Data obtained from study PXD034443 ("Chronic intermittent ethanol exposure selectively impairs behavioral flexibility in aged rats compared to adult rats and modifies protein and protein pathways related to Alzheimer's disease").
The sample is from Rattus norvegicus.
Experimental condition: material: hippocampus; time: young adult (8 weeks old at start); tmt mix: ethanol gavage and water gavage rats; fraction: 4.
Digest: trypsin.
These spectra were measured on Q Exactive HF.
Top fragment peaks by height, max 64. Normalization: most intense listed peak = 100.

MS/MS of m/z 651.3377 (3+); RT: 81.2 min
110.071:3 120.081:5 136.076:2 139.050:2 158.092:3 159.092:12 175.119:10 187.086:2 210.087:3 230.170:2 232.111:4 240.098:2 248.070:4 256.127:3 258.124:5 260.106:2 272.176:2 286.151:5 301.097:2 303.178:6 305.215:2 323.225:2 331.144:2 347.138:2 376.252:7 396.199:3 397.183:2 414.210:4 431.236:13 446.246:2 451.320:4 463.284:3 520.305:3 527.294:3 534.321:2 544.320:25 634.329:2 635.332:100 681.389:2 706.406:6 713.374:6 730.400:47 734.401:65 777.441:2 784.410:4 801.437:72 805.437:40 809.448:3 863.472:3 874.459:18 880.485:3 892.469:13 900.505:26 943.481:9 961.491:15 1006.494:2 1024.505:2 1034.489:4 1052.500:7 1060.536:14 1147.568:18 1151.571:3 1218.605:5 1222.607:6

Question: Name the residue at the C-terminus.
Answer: That is arginine (R).

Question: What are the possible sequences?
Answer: [TMTpro]-ASGDVASC[Carbamidomethyl]VAWLQQR, 0.99

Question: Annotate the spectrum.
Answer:
| m/z | ion |
|---|---|
| 158.092 | y1-NH3+ |
| 159.092 | immonium W |
| 175.119 | y1+ |
| 232.111 | internal C[Carbamidomethyl]V-CO |
| 248.070 | internal SC[Carbamidomethyl] |
| 258.124 | internal AW |
| 260.106 | internal C[Carbamidomethyl]V |
| 286.151 | y2-NH3+ |
| 303.178 | y2+ |
| 305.215 | intact tag |
| 331.144 | internal C[Carbamidomethyl]VA |
| 347.138 | internal SC[Carbamidomethyl]V |
| 376.252 | b1+ |
| 414.210 | y3-NH3+ |
| 431.236 | y3+ |
| 463.284 | b2+ |
| 520.305 | b3+ |
| 527.294 | y4-NH3+ |
| 544.320 | y4+ |
| 635.332 | b4+ |
| 706.406 | a5+ |
| 713.374 | y5-NH3+ |
| 730.400 | y5+ |
| 734.401 | b5+ |
| 777.441 | a6+ |
| 784.410 | y6-NH3+ |
| 801.437 | y6+ |
| 805.437 | b6+ |
| 874.459 | b7-H2O+ |
| 892.469 | b7+ |
| 900.505 | y7+ |
| 1024.505 | a8+ |
| 1034.489 | b8-H2O+ |
| 1052.500 | b8+ |
| 1060.536 | y8+ |
| 1147.568 | y9+ |
| 1151.571 | b9+ |
| 1218.605 | y10+ |
| 1222.607 | b10+ |

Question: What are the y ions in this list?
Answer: y1, y2, y3, y4, y5, y6, y7, y8, y9 and y10.

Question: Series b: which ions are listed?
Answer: b1, b2, b3, b4, b5, b6, b7, b8, b9 and b10.

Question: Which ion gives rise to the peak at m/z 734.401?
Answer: For m/z 734.401, the assignment is b5+: the first 5 residues (ASGDV), charge 1+.

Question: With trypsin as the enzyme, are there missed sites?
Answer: Zero.